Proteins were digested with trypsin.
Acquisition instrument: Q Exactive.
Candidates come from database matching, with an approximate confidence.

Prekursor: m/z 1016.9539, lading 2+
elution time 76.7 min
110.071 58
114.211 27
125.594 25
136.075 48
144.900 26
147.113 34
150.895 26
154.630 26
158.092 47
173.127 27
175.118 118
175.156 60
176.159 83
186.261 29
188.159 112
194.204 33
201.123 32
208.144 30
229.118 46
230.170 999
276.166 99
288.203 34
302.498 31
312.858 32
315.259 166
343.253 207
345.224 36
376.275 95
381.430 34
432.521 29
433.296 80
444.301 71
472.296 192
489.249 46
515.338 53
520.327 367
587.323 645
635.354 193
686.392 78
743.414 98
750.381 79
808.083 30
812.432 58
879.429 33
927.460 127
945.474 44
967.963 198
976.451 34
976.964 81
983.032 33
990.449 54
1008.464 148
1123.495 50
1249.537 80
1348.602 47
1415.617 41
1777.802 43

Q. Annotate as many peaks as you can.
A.
| m/z | ion |
|---|---|
| 376.275 | y1+ |
| 433.296 | y2+ |
| 520.327 | y3+ |
| 635.354 | y4+ |
| 750.381 | y5+ |
| 879.429 | y6+ |
| 1008.464 | y7+ |
| 1123.495 | y8+ |
| 343.253 | b1+ |
| 472.296 | b2+ |
| 587.323 | b3+ |
| 686.392 | b4+ |
| 743.414 | b5+ |
| 990.449 | y7-H2O+ |
| 1249.537 | y10-H3PO4+ |
| 1348.602 | y11-H3PO4+ |
| 812.432 | b6-H3PO4+ |
| 927.460 | b7-H3PO4+ |
| 315.259 | a1+ |
| 444.301 | a2+ |
| 967.963 | parent-H3PO4++ |
| 230.170 | whole tag |

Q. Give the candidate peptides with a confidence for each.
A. (tmt)-IEDVGS(ph)DEEDDSGK(tmt)
Match probability: 99%
Also possible: none

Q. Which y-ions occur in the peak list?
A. y1, y2, y3, y4, y5, y6, y7 and y8.

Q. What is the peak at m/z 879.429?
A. m/z 879.429 is due to y6+, that is, the last 6 residues (EDDSGK), charge 1+.